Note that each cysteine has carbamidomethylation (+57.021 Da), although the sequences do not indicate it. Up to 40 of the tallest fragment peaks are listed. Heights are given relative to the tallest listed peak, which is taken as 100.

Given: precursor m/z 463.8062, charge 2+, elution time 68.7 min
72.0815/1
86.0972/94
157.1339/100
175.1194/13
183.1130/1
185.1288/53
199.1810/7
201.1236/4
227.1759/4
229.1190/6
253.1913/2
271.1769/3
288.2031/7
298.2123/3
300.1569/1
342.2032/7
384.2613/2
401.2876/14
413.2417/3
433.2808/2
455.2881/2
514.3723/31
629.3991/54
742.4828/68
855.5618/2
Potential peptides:
- ALLDILLR | high
Molecular formula: C43H79N11O11; Precursor mass error: +1.9 ppm; Intensity explained: 98%; Bonds covered: 7 of 7; Source protein: ATP synthase gamma chain (atpG, Q7NA93); Neutral mass: 925.598 Da; Residues whose order the peaks leave open: none
What each peak is:
72.0815/1 [unassigned]
86.0972/94 [immonium L/I]
157.1339/100 [a2]
175.1194/13 [y1]
183.1130/1 [unassigned]
185.1288/53 [b2]
199.1810/7 [internal-LL-CO]
201.1236/4 [internal-LD-CO]
227.1759/4 [internal-LL]
229.1190/6 [internal-LD]
253.1913/2 [unassigned]
271.1769/3 [y2-NH3]
288.2031/7 [y2]
298.2123/3 [b3]
300.1569/1 [unassigned]
342.2032/7 [internal-LLD]
384.2613/2 [y3-NH3]
401.2876/14 [y3]
413.2417/3 [b4]
433.2808/2 [unassigned]
455.2881/2 [parent-NH3++]
514.3723/31 [y4]
629.3991/54 [y5]
742.4828/68 [y6]
855.5618/2 [y7]

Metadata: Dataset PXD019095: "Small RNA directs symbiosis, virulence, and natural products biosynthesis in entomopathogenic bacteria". Source organism: Photorhabdus laumondii. The peptides come from proteins digested with trypsin. What were the spectra measured on? Q Exactive.